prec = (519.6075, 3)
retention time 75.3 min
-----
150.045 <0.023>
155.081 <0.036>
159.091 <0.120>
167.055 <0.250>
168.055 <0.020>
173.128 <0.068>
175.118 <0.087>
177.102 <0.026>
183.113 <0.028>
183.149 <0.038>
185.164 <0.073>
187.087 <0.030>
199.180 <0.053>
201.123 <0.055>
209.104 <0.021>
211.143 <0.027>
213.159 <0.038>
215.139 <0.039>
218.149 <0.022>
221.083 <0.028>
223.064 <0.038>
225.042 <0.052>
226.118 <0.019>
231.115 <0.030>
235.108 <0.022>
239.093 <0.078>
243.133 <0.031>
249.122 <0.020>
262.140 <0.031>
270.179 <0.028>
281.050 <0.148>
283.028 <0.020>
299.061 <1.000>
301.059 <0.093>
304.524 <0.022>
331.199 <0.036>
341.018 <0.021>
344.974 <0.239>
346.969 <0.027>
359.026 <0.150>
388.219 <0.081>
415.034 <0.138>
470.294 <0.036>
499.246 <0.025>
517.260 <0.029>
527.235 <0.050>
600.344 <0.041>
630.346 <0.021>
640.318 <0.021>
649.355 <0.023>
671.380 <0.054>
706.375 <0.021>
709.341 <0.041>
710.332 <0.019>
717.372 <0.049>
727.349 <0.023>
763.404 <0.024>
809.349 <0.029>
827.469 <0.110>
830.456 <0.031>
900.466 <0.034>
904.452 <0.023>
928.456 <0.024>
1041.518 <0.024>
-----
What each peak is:
b2 209.104
y3 331.199
y4 388.219
y5-H2O 499.246
y5 517.260
b6 527.235
y6 630.346
b7 640.318
b8-H2O 709.341
y7 717.372
b8 727.349
y8 830.456
y9-NH3 900.466
Peptide call: HAGFGGLSLSIEGPSK, probability 90%
Calculated mass: 1555.7995 Da
Precursor mass error: +0.8 ppm
Matched intensity: 11%
Residues the ladder does not order: H1-A2, G3-G6, P14-K16

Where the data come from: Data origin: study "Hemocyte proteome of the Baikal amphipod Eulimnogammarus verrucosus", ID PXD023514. Sample details: organism: Eulimnogammarus verrucosus; material: hemocytes. The proteins had been digested by trypsin. Instrument | Q Exactive.